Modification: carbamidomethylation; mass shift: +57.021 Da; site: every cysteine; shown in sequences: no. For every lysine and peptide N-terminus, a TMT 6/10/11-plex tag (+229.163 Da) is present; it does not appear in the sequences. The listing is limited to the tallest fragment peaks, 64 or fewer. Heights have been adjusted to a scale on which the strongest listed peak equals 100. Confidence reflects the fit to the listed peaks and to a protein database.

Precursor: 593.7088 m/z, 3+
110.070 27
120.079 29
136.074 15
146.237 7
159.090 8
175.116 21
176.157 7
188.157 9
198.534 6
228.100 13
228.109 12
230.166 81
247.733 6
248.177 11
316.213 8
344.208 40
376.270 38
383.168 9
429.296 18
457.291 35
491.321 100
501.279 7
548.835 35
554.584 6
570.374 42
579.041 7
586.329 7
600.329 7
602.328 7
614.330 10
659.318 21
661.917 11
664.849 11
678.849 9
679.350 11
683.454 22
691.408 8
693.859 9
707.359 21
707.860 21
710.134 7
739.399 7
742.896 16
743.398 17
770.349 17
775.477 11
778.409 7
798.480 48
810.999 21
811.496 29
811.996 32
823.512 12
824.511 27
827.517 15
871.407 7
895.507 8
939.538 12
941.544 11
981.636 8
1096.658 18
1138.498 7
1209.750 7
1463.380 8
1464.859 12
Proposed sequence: NILIDFTKK - confident
Modifications: only the fixed ones | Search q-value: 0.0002 | From protein: Hexokinase-1 (Hk1, P17710) | Position in protein: 812-820 | Neutral mass: 1778.105 Da
Peaks accounted for:
- 491.321: y4++
- 230.166: tag ion
- 798.480: b5
- 570.374: b3
- 344.208: b1
- 376.270: y1
- 548.835: y5++
- 457.291: b2
- 120.079: F immonium
- 683.454: b4
- 429.296: a2
- 1096.658: y5
- 661.917: y7++
- 316.213: a1
- 981.636: y4
- 1209.750: y6

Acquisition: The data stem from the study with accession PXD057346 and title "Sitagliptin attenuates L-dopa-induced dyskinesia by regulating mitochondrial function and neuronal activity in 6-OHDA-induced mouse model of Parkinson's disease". In terms of species, the sample is from Mus musculus. Recorded for this sample: run type: fraction series; material: striatum; mixed conditions: vehicle + L-dopa and sitagliptin + L-dopa; fraction: fraction 05. Cleaved with trypsin. Tandem mass spectra were obtained on Orbitrap Exploris 240 by means of HCD fragmentation.